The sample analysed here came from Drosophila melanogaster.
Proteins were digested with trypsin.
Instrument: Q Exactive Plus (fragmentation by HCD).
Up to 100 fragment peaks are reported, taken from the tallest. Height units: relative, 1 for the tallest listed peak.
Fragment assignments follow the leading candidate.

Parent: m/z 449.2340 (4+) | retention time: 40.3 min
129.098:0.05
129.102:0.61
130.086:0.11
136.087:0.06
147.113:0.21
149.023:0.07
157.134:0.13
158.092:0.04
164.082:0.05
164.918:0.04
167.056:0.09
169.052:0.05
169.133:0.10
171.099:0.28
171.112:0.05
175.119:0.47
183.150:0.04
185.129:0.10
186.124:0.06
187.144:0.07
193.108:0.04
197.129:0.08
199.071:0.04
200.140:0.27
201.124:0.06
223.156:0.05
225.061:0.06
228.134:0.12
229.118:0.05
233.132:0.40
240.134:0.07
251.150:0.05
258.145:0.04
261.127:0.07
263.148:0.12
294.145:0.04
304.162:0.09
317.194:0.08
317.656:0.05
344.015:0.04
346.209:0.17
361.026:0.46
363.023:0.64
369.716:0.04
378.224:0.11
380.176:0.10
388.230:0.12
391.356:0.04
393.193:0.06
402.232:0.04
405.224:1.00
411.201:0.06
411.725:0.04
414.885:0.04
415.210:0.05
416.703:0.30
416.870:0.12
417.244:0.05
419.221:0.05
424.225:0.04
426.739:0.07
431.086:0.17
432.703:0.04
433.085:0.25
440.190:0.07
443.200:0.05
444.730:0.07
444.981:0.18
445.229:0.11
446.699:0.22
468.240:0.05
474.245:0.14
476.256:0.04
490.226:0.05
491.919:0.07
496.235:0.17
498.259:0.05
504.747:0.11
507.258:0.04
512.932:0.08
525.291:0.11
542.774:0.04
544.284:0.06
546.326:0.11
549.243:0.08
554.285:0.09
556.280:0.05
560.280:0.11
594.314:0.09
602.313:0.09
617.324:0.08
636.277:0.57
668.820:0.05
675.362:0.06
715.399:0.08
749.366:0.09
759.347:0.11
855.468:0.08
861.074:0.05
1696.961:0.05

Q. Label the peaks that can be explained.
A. y1 = 147.113, y3 = 346.209, y5 = 546.326, y6 = 675.362, y7(2+) = 402.232, y14(3+) = 544.284, b1 = 164.082, b5(2+) = 317.656, b7(2+) = 446.699, b8(2+) = 496.235, b9(2+) = 560.280, b10(3+) = 416.870, b13(3+) = 507.258, y1-H2O = 129.102, y1-NH3 = 130.086, y2-NH3 = 258.145, a1 = 136.087, a2 = 193.108, parent-H2O(4+) = 444.730, parent-NH3(4+) = 444.981, parent-NH3(4+) 13C = 445.229

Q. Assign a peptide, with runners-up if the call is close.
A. [Delta:H(2)C(2)]-HGQEREEVKESIAQK
Match confidence: 0.85

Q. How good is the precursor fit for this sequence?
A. Calculated m/z 449.2340 implies an error of +0.1 ppm.